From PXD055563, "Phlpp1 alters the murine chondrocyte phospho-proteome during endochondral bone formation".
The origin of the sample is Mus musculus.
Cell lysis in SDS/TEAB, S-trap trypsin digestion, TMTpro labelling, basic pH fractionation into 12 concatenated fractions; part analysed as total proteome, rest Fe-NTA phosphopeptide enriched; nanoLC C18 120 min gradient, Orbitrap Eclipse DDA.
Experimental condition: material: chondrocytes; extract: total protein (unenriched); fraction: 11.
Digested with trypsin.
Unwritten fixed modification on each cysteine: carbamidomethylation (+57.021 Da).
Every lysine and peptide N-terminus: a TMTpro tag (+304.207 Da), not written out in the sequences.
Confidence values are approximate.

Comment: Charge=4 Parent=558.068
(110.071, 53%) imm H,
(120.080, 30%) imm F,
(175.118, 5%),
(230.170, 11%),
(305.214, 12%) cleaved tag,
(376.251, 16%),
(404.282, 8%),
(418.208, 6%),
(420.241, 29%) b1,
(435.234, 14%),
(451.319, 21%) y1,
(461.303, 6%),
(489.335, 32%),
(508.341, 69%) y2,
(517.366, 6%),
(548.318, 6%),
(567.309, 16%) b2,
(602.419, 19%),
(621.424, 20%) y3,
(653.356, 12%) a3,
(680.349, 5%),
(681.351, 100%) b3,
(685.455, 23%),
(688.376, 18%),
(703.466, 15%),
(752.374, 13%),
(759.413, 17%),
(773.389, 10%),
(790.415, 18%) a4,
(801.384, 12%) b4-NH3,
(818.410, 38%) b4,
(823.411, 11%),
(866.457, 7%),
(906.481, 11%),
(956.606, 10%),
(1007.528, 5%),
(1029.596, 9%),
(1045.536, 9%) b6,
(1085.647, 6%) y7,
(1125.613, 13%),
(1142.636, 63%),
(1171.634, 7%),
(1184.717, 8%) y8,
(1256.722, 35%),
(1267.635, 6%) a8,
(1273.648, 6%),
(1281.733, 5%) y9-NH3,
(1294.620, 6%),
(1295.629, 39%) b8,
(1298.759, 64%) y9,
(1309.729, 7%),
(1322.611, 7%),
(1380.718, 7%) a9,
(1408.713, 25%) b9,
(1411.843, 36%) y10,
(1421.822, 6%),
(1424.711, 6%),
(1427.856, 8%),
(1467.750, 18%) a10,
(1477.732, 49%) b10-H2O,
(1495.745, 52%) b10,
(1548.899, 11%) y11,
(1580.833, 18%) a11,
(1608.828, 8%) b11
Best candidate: DFNHINVELSLLGK + a sodium ion in place of a proton (+21.982 Da) (site open)
Match confidence: 90%
Observed mass: 2228.243 Da